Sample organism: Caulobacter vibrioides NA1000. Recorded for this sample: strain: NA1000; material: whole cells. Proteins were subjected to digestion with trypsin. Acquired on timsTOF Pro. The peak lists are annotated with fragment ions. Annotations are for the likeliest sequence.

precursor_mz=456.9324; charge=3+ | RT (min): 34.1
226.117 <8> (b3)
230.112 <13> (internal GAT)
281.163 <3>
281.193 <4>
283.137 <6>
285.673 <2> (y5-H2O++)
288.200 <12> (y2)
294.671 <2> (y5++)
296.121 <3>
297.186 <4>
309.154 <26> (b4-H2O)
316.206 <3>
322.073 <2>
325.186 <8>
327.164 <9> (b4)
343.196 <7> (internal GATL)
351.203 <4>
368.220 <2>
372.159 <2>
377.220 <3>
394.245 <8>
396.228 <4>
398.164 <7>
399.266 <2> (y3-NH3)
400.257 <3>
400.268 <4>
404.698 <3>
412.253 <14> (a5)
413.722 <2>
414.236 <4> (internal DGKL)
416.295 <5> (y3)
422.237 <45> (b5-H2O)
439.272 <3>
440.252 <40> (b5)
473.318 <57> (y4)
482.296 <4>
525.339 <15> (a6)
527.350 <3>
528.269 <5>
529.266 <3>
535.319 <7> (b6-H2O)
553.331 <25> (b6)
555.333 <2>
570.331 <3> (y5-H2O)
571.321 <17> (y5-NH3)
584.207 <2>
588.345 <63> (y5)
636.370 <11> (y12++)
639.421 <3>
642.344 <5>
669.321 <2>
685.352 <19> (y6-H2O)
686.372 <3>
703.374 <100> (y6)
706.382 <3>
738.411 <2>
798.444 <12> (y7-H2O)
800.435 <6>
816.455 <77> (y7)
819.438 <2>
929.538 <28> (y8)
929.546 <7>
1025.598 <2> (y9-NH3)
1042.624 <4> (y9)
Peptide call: PGATLLLDDGKLR - 0.99
Theoretical neutral mass: 1367.7773 Da | Intensity explained: 82% | Bonds covered: 10 of 12 | Species: Caulobacter vibrioides